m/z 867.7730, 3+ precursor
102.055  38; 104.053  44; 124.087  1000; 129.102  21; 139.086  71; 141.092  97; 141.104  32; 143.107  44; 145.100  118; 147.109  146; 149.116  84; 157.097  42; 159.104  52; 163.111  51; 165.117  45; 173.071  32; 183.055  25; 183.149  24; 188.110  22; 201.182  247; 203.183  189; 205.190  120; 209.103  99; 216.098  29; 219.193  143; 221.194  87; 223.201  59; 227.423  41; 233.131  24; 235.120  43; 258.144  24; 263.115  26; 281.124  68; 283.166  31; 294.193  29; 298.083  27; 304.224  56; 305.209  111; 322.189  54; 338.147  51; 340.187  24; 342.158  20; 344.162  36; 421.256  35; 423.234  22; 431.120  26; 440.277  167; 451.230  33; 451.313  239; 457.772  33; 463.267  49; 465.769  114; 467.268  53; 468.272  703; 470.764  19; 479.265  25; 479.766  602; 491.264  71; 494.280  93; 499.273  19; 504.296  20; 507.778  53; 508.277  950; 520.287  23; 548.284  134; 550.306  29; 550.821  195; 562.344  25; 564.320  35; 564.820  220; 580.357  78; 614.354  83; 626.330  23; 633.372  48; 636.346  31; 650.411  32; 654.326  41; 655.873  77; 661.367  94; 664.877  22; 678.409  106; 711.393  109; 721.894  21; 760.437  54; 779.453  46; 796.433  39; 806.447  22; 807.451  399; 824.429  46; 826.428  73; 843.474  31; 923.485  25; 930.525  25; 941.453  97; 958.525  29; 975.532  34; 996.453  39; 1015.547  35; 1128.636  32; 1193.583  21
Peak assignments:
451.313  y(1)
580.357  y(2)
711.393  y(3)
826.428  y(4)
941.453  y(5)
468.272  b(1)
678.409  b(3)
807.451  b(4)
614.354  b(8)++
664.877  b(9)++
721.894  b(10)++
562.344  y(2)-H2O
655.873  b(9)-H2O++
440.277  a(1)
650.411  a(3)
779.453  a(4)
340.187  internal PIE
421.256  internal HGII
102.055  imm(E)
104.053  imm(M)
305.209  tag ion
Peptide: [+304.2054]-YPIEHGIITNW[+31.9898]DDMEK[+304.2054]
Probability: 0.90
Chemical formula: C102[13C]14H177N27[15N]2O36S | Calculated mass: 2600.3042 Da | Mass error: -2.7 ppm | Measured neutral mass: 2600.297 Da | Residues whose order the peaks leave open: P2-I3, H5-I8

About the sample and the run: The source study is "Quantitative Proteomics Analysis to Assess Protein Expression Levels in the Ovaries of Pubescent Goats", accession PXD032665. Source organism: Capra hircus. Sample details: strain: Anhui white goat; material: ovary; itraq mix: prepubertal and pubertal ovaries. Digestion protease: trypsin. Instrument: Q Exactive HF.